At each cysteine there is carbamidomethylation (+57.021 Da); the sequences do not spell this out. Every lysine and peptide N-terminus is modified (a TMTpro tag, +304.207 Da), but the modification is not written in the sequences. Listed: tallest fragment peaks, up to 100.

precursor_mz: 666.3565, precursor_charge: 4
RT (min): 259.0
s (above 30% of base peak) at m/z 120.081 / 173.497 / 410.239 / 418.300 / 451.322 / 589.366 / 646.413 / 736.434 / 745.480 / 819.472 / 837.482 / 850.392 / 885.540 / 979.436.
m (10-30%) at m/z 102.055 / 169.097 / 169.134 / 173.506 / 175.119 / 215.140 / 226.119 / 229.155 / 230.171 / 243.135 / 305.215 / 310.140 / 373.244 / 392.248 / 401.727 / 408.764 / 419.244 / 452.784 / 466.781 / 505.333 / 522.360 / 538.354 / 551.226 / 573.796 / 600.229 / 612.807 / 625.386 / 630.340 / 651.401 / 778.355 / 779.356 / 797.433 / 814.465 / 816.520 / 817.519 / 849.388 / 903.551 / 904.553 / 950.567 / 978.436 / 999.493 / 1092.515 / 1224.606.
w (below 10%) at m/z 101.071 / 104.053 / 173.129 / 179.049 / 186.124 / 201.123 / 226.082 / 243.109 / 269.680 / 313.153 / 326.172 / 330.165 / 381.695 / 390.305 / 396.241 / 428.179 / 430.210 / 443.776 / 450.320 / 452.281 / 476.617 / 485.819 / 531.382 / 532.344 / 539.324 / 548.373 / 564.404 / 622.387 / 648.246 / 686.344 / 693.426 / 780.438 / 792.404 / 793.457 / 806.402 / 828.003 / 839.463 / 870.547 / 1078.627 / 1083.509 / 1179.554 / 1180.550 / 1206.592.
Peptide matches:
  IGNFTIQNVFPQSDGDSSK (prob. 0.99)
Formula: C105[13C]14H186N26[15N]4O38
Mass error: +2.8 ppm
Bond coverage: 13 of 18
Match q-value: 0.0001
Organism: Mus musculus
Measured neutral mass: 2661.397 Da
Assignments:
| m/z | ion |
|---|---|
| 101.07 | imm. Q |
| 120.08 | imm. F |
| 269.68 | y2++ |
| 305.22 | tag ion |
| 313.15 | PQS internal |
| 390.31 | a1 |
| 418.30 | b1 |
| 428.18 | PQSD internal |
| 451.32 | y1 |
| 538.35 | y2 |
| 589.37 | b3 |
| 600.23 | PQSDGD internal |
| 612.81 | y9++ |
| 625.39 | y3 |
| 686.34 | y10++ |
| 736.43 | b4 |
| 797.43 | y5 |
| 819.47 | b5-H2O |
| 837.48 | b5 |
| 950.57 | b6 |
| 999.49 | y7 |
| 1078.63 | b7 |
| 1206.59 | y9-H2O |
| 1224.61 | y9 |
Likely interfering peptide: ILDVASLEALNECSR/3 at m/z 665.36, with y1 175.12, b2 531.38, y4 551.23, b3 646.41, b4 745.48, y6 778.36, b5 816.52, y7 849.39, b6 903.55, y8 978.44

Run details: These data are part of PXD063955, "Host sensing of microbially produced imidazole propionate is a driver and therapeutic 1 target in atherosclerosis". The sample was obtained from Mus musculus. The proteins had been digested by trypsin. The measurements used Orbitrap Fusion as the mass spectrometer and HCD for fragmentation.